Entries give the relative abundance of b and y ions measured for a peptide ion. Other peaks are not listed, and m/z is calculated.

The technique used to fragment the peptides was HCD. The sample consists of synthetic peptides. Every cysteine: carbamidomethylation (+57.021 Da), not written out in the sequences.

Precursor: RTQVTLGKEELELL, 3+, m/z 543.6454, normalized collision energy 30
mz:132.10 I:100 annotation:y1; mz:692.88 I:84 annotation:b12^2; mz:699.41 I:75 annotation:b6; mz:485.28 I:61 annotation:b4; mz:245.19 I:53 annotation:y2; mz:571.81 I:43 annotation:b10^2;
mz:628.35 I:42 annotation:b11^2; mz:586.33 I:37 annotation:b5; mz:749.42 I:33 annotation:b13^2; mz:756.44 I:31 annotation:b7; mz:386.21 I:22 annotation:b3; mz:507.29 I:18 annotation:b9^2;
mz:884.53 I:12 annotation:b8; mz:1013.57 I:12 annotation:b9; mz:293.67 I:11 annotation:b5^2; mz:258.16 I:5 annotation:b2; mz:572.83 I:5 annotation:y10^2; mz:1142.62 I:5 annotation:b10;
mz:930.51 I:4 annotation:y8; mz:873.49 I:2 annotation:y7; mz:1043.60 I:2 annotation:y9; mz:1255.70 I:2 annotation:b11; mz:193.61 I:1 annotation:b3^2; mz:442.77 I:1 annotation:b8^2

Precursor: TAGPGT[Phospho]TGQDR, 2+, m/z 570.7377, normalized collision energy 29
mz:484.70 I:100 annotation:y9^2; mz:456.18 I:74 annotation:y8^2; mz:576.27 I:43 annotation:y5; mz:475.23 I:33 annotation:y4; mz:173.09 I:26 annotation:b2; mz:968.38 I:17 annotation:y9;
mz:230.11 I:13 annotation:b3; mz:175.12 I:11 annotation:y1; mz:911.36 I:10 annotation:y8; mz:520.21 I:7 annotation:y10^2; mz:814.31 I:6 annotation:y7; mz:757.29 I:5 annotation:y6

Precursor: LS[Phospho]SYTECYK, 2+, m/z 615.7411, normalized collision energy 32
mz:700.30 I:100 annotation:y5; mz:470.21 I:66 annotation:y3; mz:599.25 I:47 annotation:y4; mz:863.36 I:41 annotation:y6; mz:950.39 I:38 annotation:y7; mz:310.18 I:29 annotation:y2;
mz:147.11 I:13 annotation:y1; mz:281.09 I:13 annotation:b2; mz:1117.39 I:8 annotation:y8; mz:432.18 I:7 annotation:y6^2

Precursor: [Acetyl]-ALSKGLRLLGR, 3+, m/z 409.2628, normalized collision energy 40
mz:500.32 I:100 annotation:y9^2; mz:392.76 I:40 annotation:y7^2; mz:456.81 I:30 annotation:y8^2; mz:175.12 I:24 annotation:y1; mz:556.87 I:24 annotation:y10^2; mz:458.31 I:19 annotation:y4;
mz:345.22 I:8 annotation:y3; mz:232.14 I:7 annotation:y2; mz:227.14 I:5 annotation:b2; mz:364.25 I:3 annotation:y6^2; mz:441.28 I:3 annotation:b8^2; mz:307.71 I:2 annotation:y5^2;
mz:784.52 I:1 annotation:y7

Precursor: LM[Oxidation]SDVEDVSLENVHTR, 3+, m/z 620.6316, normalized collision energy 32
mz:955.50 I:100 annotation:y8; mz:755.38 I:64 annotation:y6; mz:626.34 I:59 annotation:y5; mz:413.23 I:46 annotation:y3; mz:261.13 I:44 annotation:b2; mz:868.46 I:40 annotation:y7;
mz:276.17 I:28 annotation:y2; mz:1169.59 I:23 annotation:y10; mz:1054.56 I:20 annotation:y9; mz:806.32 I:19 annotation:b7; mz:175.12 I:18 annotation:y1; mz:512.29 I:16 annotation:y4;
mz:478.25 I:13 annotation:y8^2; mz:1298.63 I:13 annotation:y11; mz:562.25 I:12 annotation:b5; mz:649.82 I:12 annotation:y11^2; mz:800.38 I:12 annotation:y14^2; mz:585.30 I:11 annotation:y10^2;
mz:378.19 I:9 annotation:y6^2; mz:207.12 I:8 annotation:y3^2; mz:463.19 I:8 annotation:b4; mz:691.30 I:6 annotation:b6; mz:313.67 I:5 annotation:y5^2; mz:348.16 I:5 annotation:b3;
mz:434.74 I:5 annotation:y7^2; mz:756.87 I:5 annotation:y13^2; mz:873.90 I:5 annotation:y15^2; mz:905.39 I:4 annotation:b8

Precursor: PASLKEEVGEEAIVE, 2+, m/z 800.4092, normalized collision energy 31
mz:620.81 I:100 annotation:b12^2; mz:585.29 I:55 annotation:b11^2; mz:247.13 I:41 annotation:y2; mz:1240.61 I:39 annotation:b12; mz:854.46 I:16 annotation:b8; mz:520.77 I:15 annotation:b10^2;
mz:1353.69 I:15 annotation:b13; mz:148.06 I:14 annotation:y1; mz:755.39 I:9 annotation:b7; mz:169.10 I:8 annotation:b2; mz:677.35 I:8 annotation:b13^2; mz:1040.53 I:7 annotation:b10;
mz:1169.57 I:5 annotation:b11; mz:256.13 I:4 annotation:b3; mz:369.21 I:4 annotation:b4; mz:497.31 I:4 annotation:b5; mz:626.35 I:3 annotation:b6; mz:726.88 I:3 annotation:b14^2;
mz:911.48 I:3 annotation:b9; mz:360.21 I:2 annotation:y3

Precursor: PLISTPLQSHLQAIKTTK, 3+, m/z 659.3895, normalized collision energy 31
mz:211.14 I:100 annotation:b2; mz:732.93 I:92 annotation:y13^2; mz:883.51 I:71 annotation:y16^2; mz:826.97 I:65 annotation:y15^2; mz:783.45 I:23 annotation:y14^2; mz:349.21 I:18 annotation:y3;
mz:324.23 I:16 annotation:b3; mz:1126.66 I:14 annotation:y10; mz:477.30 I:13 annotation:y4; mz:147.11 I:10 annotation:y1; mz:902.57 I:10 annotation:y8; mz:789.48 I:9 annotation:y7;
mz:627.86 I:7 annotation:y11^2; mz:1464.85 I:7 annotation:y13; mz:248.16 I:6 annotation:y2; mz:590.39 I:6 annotation:y5; mz:661.42 I:6 annotation:y6; mz:1039.63 I:4 annotation:y9;
mz:411.26 I:3 annotation:b4; mz:563.83 I:3 annotation:y10^2; mz:684.40 I:3 annotation:y12^2; mz:1254.72 I:3 annotation:y11; mz:609.36 I:2 annotation:b6